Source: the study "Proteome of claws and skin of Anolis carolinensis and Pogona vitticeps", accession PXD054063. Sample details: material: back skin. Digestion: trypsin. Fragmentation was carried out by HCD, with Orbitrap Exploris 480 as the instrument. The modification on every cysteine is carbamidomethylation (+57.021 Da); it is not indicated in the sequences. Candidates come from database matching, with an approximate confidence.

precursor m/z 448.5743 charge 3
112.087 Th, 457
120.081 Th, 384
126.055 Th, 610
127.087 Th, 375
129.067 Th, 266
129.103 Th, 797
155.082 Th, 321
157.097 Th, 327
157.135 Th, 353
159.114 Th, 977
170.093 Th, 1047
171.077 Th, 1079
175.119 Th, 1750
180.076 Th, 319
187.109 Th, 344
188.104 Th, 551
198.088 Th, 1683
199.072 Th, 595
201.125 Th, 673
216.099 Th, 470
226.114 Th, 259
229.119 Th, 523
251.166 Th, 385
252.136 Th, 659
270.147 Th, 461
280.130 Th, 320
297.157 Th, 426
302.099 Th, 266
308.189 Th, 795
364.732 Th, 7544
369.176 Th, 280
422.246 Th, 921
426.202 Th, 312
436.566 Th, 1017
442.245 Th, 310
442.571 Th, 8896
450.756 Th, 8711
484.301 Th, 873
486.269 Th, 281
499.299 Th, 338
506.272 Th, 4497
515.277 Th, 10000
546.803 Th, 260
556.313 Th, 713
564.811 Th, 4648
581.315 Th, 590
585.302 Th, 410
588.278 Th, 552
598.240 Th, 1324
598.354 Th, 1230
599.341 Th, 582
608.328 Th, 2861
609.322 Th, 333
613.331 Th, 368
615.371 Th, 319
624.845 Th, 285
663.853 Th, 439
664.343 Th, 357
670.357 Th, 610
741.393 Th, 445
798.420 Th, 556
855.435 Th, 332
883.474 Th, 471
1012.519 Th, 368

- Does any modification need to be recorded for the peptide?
  No modifications to list.

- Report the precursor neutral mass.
  1342.701 Da, the result of (m/z minus 1.00728) times 3.

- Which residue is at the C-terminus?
  Arginine (R).

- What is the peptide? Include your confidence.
  #1 QSVEGDINGLRR (confidence 0.99)

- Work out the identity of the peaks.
  112.087	imm. R-NH3
159.114	SV-CO internal
175.119	y1
187.109	SV internal
188.104	a2
198.088	b2-H2O
199.072	b2-NH3
201.125	VE-CO internal
216.099	b2
229.119	VE internal
251.166	y4(2+)
297.157	b3-H2O
302.099	EGD internal
308.189	y5(2+)
364.732	y6(2+)
422.246	y7(2+)
426.202	b4-H2O
442.245	y8-NH3(2+)
442.571	parent-H2O(3+)
450.756	y8(2+)
484.301	y4-NH3
506.272	y9-H2O(2+)
515.277	y9(2+)
564.811	y10(2+)
585.302	b11(2+)
608.328	y11(2+)
615.371	y5
883.474	y8-NH3
1012.519	y9-NH3

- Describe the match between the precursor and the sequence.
  We calculate m/z 448.5724, so the error is +4.3 ppm.

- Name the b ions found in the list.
  b2 and b11.

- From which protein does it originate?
  Keratin, type I cytoskeletal 19-like (LOC110074850, A0ABM5GRU0, Pogona vitticeps), residues 248 to 259.

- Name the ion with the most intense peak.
  The signal at m/z 515.277 is annotated y9(2+): the last 9 residues (EGDINGLRR), charge 2+.